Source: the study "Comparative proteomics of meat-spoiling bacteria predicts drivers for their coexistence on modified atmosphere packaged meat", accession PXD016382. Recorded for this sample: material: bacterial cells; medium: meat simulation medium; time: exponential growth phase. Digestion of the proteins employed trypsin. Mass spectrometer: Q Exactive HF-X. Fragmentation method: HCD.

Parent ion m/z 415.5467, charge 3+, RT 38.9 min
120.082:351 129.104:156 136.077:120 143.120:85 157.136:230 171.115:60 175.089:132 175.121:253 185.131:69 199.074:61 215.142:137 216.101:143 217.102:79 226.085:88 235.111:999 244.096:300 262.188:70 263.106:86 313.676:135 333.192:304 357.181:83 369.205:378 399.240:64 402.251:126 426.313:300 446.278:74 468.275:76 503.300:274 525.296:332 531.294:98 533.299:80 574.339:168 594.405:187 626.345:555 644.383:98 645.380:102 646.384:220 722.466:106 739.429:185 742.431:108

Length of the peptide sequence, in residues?
Number of residues: 11.

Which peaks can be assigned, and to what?
y1+ +R (175.121); y3+ +GH (369.205); y4+ +V (468.275); y5+ +G (525.296); y6+ +T (626.345); y6++ (313.676); y7+ +I (739.429); b2+ +DF (263.106); a2+ (235.111); int IT (215.142); int NE-CO (216.101); int NE-H2O (226.085); int NE (244.096); int NEI (357.181); imm F (120.082)

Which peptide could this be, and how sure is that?
DFNEITGVGHR, probability 90%

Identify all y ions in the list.
y1, y3, y4, y5, y6 and y7.

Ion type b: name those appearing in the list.
b2.

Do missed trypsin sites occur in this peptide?
Count: 0.

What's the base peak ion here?
At m/z 235.111 the ion is a2+, which denotes the first 2 residues (DF), charge 1+, minus CO.